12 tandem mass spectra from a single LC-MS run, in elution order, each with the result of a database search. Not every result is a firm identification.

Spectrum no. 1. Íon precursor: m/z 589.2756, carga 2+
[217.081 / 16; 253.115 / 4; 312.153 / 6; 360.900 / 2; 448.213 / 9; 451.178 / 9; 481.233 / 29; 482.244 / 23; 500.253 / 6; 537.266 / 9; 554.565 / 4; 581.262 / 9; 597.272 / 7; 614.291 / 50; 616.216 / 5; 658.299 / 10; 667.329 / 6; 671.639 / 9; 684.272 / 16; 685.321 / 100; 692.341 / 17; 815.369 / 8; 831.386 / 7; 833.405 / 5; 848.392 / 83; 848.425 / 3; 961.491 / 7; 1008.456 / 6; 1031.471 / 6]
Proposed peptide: SEIYANN(deam)THK, 70%; SEIYAN(deam)NTHK, 20%
The site of the modification is ambiguous.
Assignments, assuming the first: b2+ = 217.081; b3-H2O+ = 312.153; y8++ = 481.233; y4-H2O+ = 482.244; y4+ = 500.253; y5-NH3+ = 597.272; y5+ = 614.291; y6-H2O+ = 667.329; y6+ = 685.321; y7+ = 848.392; y8+ = 961.491

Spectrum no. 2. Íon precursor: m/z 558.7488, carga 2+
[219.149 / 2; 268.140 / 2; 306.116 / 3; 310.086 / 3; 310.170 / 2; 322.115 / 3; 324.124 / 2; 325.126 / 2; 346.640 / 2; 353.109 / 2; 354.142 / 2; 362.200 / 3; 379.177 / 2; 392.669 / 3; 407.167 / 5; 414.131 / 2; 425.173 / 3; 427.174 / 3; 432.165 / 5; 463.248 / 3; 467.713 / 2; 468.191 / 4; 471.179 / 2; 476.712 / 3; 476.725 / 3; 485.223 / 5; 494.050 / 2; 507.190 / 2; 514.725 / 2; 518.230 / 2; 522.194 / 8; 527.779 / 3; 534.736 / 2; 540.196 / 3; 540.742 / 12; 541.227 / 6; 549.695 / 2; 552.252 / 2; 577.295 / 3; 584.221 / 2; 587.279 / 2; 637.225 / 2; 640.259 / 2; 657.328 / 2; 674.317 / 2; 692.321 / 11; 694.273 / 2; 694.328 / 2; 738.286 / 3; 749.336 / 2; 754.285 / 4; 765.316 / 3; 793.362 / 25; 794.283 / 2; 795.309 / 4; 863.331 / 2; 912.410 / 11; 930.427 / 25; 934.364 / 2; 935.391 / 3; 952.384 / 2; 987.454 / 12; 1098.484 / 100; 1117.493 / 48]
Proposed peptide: EGHTDNTGSAK, 99%
Modified residues: none
Monoisotopic mass: 1115.4843 Da
Peptide ends: one end was not made by the enzyme
Order not shown by the fragments: G8-K11
Assignments: b3-H2O+ = 306.116; b3+ = 324.124; y4+ = 362.200; b4-H2O+ = 407.167; b4+ = 425.173; y5+ = 463.248; y10-H2O++ = 485.223; b5-H2O+ = 522.194; b5+ = 540.196; y6+ = 577.295; b6-NH3+ = 637.225; y7-H2O+ = 674.317; y7+ = 692.321; y8+ = 793.362; y9-H2O+ = 912.410; y9+ = 930.427; b10-H2O+ = 952.384; y10+ = 987.454

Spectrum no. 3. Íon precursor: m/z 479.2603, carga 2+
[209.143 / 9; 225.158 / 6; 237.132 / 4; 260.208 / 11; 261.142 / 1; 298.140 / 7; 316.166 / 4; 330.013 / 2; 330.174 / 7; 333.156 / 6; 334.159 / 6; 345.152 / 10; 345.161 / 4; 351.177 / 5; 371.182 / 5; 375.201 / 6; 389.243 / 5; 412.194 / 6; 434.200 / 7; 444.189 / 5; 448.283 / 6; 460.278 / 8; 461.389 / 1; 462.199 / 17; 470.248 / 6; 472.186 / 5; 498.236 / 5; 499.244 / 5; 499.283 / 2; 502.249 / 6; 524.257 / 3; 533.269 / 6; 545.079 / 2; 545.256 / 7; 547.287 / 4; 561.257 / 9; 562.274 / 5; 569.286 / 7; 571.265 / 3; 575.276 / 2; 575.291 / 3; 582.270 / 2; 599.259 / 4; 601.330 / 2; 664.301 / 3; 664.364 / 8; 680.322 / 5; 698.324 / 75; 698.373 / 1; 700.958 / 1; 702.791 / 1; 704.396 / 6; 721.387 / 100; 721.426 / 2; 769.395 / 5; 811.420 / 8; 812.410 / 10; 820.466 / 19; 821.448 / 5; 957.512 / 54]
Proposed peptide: HVGGFAEIK, 99%
Modified residues: none
Monoisotopic mass: 956.5080 Da
Peptide ends: one end was not made by the enzyme
Order not shown by the fragments: none
Assignments: a2+ = 209.143; b2+ = 237.132; int GGFA = 333.156; b4+ = 351.177; y3+ = 389.243; y4+ = 460.278; prec-H2O++ = 470.248; b5+ = 498.236; b6+ = 569.286; y6+ = 664.364; b7-H2O+ = 680.322; b7+ = 698.324; y7+ = 721.387; b8+ = 811.420; y8+ = 820.466; prec+ = 957.512

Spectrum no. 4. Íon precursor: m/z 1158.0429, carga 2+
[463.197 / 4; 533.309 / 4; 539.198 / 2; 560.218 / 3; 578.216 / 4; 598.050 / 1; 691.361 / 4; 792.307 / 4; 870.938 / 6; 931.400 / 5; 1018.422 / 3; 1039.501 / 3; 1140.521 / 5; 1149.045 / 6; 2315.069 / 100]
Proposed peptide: NSFNDQPAGSTTTTTTASGTTVR, 90%
Modified residues: none
Monoisotopic mass: 2314.0673 Da
Peptide ends: one end was not made by the enzyme
Order not shown by the fragments: N1-N4, Q6-G9, A17-S18, G19-R23
Assignments: b4+ = 463.197; y5+ = 533.309; b5-H2O+ = 560.218; b5+ = 578.216; y7+ = 691.361; b9+ = 931.400; b10+ = 1018.422; prec-H2O++ = 1149.045; prec+ = 2315.069

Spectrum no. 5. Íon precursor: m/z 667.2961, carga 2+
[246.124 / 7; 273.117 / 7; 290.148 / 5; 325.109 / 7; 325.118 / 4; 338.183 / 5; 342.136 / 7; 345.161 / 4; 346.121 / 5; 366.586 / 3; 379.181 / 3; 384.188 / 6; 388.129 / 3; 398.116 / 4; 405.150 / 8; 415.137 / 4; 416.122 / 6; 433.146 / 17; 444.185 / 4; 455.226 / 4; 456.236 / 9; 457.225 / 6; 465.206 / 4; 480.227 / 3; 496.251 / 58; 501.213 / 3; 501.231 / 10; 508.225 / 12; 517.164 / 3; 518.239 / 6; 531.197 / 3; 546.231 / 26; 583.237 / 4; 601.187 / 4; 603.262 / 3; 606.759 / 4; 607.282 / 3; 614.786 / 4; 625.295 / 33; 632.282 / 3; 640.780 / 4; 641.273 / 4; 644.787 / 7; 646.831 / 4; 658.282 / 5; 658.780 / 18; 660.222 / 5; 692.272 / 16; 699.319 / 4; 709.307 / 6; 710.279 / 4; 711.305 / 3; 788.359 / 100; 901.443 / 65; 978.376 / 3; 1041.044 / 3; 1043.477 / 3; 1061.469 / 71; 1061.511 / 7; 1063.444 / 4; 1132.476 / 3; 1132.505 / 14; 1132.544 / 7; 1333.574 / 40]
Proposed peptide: SNAC(cam)LYEGTYR, 99%
Modified residues: carbamidomethylation on C4
Monoisotopic mass: 1332.5769 Da
Peptide ends: one end was not made by the enzyme
Order not shown by the fragments: S1-N2, G8-T9, Y10-R11
Assignments: b3+ = 273.117; y2+ = 338.183; int AC(cam)L = 345.161; b4-H2O+ = 415.137; b4-NH3+ = 416.122; b4+ = 433.146; y4+ = 496.251; int AC(cam)LY = 508.225; a5+ = 518.239; b5+ = 546.231; y5-H2O+ = 607.282; y10-H2O++ = 614.786; y5+ = 625.295; prec-H2O++ = 658.282; prec-NH3++ = 658.780; b6-NH3+ = 692.272; b6+ = 709.307; y6+ = 788.359; y7+ = 901.443; y8-H2O+ = 1043.477; y8+ = 1061.469; y9+ = 1132.505; prec+ = 1333.574

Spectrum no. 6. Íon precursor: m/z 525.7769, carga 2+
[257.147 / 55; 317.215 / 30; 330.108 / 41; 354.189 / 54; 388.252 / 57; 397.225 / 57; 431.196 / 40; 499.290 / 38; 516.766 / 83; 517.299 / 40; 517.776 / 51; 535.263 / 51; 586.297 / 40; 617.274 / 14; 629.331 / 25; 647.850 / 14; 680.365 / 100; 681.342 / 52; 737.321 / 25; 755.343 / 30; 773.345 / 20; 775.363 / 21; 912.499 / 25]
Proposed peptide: QELYEAGIK, 99%
Modified residues: none
Monoisotopic mass: 1049.5393 Da
Peptide ends: one end was not made by the enzyme
Order not shown by the fragments: Q1-E2, G7-K9
Assignments: y3+ = 317.215; y4+ = 388.252; y7++ = 397.225; y5-H2O+ = 499.290; prec-H2O++ = 516.766; y5+ = 517.299; y6+ = 680.365; b7-H2O+ = 773.345

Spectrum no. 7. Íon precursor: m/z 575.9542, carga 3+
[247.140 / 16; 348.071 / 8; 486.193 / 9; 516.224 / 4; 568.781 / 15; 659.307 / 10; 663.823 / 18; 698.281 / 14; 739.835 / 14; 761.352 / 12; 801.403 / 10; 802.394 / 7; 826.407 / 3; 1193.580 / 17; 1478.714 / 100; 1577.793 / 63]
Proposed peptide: FVGNNYKTPEEEGLK as its M+1 isotope, 45%; none of these, 55%
Assignments: b2+ = 247.140; y7+ = 801.403; y13+ = 1478.714; y14+ = 1577.793

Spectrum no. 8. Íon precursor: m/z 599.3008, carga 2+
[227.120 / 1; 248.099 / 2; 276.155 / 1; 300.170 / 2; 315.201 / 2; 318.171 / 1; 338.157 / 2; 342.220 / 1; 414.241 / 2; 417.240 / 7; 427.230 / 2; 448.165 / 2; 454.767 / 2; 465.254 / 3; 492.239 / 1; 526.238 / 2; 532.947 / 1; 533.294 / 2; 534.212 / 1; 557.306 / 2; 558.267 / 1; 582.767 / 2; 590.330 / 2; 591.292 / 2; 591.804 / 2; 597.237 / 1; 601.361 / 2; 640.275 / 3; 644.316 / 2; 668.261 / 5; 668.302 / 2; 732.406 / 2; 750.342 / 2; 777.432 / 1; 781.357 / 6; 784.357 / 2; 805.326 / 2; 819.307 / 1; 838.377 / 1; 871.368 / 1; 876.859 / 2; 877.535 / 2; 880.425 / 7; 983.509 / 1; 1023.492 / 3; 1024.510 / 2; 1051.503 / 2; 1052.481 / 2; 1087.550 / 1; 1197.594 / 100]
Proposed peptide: QPE(-h2o)EMAIVGNK, 40%; QPEE(-h2o)MAIVGNK, 40%; none of these, 20%
The site of the modification is ambiguous.
Assignments, assuming the first: y3+ = 318.171; y4+ = 417.240; b5+ = 597.237; y6+ = 601.361; a6+ = 640.275; b6+ = 668.261; y7+ = 732.406; b7+ = 781.357; b8+ = 880.425; a10+ = 1023.492; b10+ = 1051.503; prec+ = 1197.594

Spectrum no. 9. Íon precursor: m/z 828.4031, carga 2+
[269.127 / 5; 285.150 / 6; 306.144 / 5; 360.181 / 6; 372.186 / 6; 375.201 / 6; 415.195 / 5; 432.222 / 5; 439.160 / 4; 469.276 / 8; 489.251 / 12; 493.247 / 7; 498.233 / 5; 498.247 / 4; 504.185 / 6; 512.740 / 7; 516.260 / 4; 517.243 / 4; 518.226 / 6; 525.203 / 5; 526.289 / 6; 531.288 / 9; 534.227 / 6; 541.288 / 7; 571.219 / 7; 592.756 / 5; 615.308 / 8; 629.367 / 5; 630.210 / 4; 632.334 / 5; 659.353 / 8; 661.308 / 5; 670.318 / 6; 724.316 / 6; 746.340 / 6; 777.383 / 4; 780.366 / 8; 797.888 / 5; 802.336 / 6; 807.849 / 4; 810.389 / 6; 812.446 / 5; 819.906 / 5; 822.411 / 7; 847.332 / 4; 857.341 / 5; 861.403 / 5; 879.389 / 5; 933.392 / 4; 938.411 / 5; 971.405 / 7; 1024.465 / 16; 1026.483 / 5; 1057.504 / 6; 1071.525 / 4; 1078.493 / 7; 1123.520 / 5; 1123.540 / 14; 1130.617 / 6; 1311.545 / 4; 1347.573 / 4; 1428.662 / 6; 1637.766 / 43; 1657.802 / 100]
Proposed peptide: FLGNTVYSDQQLN(deam)R, 50%; FLGNTVYSDQQ(deam)LNR, 30%; none of these, 20%
The site of the modification is ambiguous.
Assignments, assuming the first: b4-NH3+ = 415.195; b4+ = 432.222; y8++ = 512.740; y4+ = 531.288; b6-NH3+ = 615.308; b6+ = 632.334; y5+ = 659.353; y11-NH3++ = 661.308; b7-H2O+ = 777.383; y7+ = 861.403; y8+ = 1024.465; y9+ = 1123.540

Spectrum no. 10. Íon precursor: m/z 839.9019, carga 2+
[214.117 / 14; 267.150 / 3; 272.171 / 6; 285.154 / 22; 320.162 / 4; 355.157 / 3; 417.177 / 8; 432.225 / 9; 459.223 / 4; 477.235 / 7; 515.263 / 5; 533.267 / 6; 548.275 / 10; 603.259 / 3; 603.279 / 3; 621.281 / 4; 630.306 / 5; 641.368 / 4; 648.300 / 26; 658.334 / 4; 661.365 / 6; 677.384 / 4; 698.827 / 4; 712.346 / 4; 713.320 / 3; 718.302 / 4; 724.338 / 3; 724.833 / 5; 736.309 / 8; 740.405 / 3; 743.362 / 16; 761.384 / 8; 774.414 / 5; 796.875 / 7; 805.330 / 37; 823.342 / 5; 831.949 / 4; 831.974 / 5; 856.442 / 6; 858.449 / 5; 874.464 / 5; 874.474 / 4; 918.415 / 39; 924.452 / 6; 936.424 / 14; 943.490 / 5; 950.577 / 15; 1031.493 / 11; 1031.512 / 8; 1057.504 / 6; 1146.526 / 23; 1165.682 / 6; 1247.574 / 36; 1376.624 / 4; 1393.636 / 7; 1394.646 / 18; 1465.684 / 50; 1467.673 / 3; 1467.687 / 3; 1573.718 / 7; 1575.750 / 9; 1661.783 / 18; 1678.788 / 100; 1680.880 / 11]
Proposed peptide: unknown

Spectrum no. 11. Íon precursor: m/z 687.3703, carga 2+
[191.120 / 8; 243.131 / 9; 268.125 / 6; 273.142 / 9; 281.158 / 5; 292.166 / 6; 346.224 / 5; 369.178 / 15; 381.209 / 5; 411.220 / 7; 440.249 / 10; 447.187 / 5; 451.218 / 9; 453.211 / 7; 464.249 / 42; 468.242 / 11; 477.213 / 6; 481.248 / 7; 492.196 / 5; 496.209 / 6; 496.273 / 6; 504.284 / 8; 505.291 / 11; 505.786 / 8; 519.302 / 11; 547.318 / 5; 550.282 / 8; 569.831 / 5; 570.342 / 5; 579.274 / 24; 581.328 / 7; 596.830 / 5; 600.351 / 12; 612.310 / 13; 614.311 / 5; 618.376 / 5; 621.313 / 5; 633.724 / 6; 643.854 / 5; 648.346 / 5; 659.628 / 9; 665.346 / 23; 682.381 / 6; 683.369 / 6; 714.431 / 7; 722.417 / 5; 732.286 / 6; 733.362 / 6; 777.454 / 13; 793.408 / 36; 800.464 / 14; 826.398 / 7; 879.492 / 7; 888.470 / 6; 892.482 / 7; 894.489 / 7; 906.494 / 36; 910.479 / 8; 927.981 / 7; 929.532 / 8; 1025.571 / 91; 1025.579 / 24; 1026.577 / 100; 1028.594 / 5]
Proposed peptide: DLT(-h2o)GVITIDPGYK, 55%; D(-h2o)LTGVITIDPGYK, 30%; none of these, 15%
The site of the modification is ambiguous.
Assignments, assuming the first: y2-H2O+ = 292.166; b4+ = 369.178; a5+ = 440.249; y4+ = 464.249; b5+ = 468.242; y5+ = 579.274; b6+ = 581.328; b7+ = 682.381; b8-H2O+ = 777.454; y7+ = 793.408; y8-H2O+ = 888.470; b9-H2O+ = 892.482; y8+ = 906.494; b9+ = 910.479

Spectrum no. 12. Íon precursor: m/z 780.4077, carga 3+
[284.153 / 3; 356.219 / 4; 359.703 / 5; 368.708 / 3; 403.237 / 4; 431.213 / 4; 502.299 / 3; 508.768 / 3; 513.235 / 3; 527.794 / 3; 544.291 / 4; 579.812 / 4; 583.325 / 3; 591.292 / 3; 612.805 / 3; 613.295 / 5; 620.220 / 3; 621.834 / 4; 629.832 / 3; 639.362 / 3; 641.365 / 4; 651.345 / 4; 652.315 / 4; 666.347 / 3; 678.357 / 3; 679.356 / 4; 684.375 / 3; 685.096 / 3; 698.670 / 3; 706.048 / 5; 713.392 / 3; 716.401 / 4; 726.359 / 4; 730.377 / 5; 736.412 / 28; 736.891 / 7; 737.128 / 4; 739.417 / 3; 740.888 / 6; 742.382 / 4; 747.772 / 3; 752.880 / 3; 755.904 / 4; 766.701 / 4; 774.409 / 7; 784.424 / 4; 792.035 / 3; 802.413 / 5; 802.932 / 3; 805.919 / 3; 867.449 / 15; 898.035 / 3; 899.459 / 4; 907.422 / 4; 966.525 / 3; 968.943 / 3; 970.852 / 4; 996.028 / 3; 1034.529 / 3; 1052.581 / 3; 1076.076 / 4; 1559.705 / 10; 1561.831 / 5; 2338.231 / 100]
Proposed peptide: TSLEIWKDALTN(deam)VMPHVEVR, 75%; none of these, 25%
Assignments: int LEI = 356.219; y6-H2O++ = 359.703; y6++ = 368.708; y3+ = 403.237; b4+ = 431.213; y4+ = 502.299; b5+ = 544.291; b11++ = 629.832; y5+ = 639.362; b12-H2O++ = 678.357; b6+ = 730.377; y6+ = 736.412; b13++ = 736.891; prec-H2O+++ = 774.409; b14++ = 802.413; y7+ = 867.449; y8+ = 966.525; y18++ = 1076.076

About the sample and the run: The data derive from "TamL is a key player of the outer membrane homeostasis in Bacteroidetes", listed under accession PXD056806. Sampled organism(s): Flavobacterium johnsoniae. Experimental condition: medium: CYE medium. Proteins were proteolysed with trypsin. Data acquired on timsTOF Pro.